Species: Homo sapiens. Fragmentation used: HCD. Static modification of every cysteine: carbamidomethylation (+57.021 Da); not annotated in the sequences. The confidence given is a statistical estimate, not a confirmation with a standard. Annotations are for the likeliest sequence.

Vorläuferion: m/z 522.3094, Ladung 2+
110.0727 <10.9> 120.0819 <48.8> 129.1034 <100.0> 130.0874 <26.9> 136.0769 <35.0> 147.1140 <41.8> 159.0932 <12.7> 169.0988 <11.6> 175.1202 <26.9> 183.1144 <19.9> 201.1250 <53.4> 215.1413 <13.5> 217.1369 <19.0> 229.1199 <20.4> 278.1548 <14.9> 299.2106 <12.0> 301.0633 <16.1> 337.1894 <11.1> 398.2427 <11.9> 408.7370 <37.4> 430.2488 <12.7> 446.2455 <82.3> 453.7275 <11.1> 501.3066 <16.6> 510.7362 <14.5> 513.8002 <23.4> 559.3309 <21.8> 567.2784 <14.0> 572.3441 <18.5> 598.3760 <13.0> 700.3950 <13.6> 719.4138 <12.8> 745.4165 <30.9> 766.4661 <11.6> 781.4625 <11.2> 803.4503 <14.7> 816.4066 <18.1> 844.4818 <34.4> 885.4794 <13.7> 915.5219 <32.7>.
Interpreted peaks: {"147.1140": "y1", "278.1548": "y2", "446.2455": "y4", "559.3309": "y5", "745.4165": "y6", "844.4818": "y7", "915.5219": "y8", "299.2106": "b3", "598.3760": "b5", "766.4661": "b7", "129.1034": "y1-H2O", "130.0874": "y1-NH3", "183.1144": "b2-NH3", "513.8002": "precursor-NH3++", "159.0932": "imm(W)"}
Potential peptides:
#1 KAVWLPAMK	near certain, 99%
Mods: none | Monoisotopic mass: 1042.5998 Da | Precursor error: +4.3 ppm | Intensity explained: 50% | Bond coverage: 7 of 8 | Source protein: AP-1 complex subunit beta-1 (AP1B1, Q10567) | Location: 720-728 | Organism: Homo sapiens | Residues the ladder does not order: P6-A7